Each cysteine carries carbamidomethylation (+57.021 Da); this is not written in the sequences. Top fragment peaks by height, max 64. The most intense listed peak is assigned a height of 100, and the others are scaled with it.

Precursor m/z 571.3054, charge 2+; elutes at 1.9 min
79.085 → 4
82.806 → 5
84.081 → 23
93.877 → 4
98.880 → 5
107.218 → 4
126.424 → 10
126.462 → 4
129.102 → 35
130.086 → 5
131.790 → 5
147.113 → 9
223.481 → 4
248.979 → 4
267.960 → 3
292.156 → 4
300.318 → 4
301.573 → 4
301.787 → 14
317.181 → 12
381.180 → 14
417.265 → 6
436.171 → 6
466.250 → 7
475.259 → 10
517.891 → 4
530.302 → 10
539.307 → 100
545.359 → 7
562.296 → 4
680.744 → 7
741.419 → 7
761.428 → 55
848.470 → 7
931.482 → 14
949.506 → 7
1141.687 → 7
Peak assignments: {"y1 +K": 147.113, "y3 +SM[Oxidation]": 381.180, "b3 +RFL": 417.265, "b4 +K": 545.359, "b6 +TD": 761.428, "b7 +S": 848.470, "y1-H2O": 129.102, "y1-NH3": 130.086, "y3-CH4SO": 317.181, "precursor-CH4SO²⁺": 539.307, "precursor-H2O²⁺": 562.296, "imm. K-NH3": 84.081}
Candidate peptides:
#1 RFLKTDSM[Oxidation]K [firm, 99%]
Modifications: oxidation on M8; Molecular formula: C49H84N14O15S; Bond coverage: 5 of 8; Protein: ATP-dependent RNA helicase eIF4A (SMACR_00367, A0A8S8ZRD4); Observed mass: 1140.596 Da; Order not fixed by the main ion series: R1-L3, T5-D6

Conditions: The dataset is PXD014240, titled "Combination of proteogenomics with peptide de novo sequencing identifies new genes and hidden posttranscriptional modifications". Organism: Sordaria macrospora. Recorded for this sample: strain: R19027 (wild type); genotype: wild type; genome: PRJNA391581; material: mycelium; time: 7 days; medium: BMM liquid medium; method: trypsin digestion, pH 8. The digest was prepared with trypsin.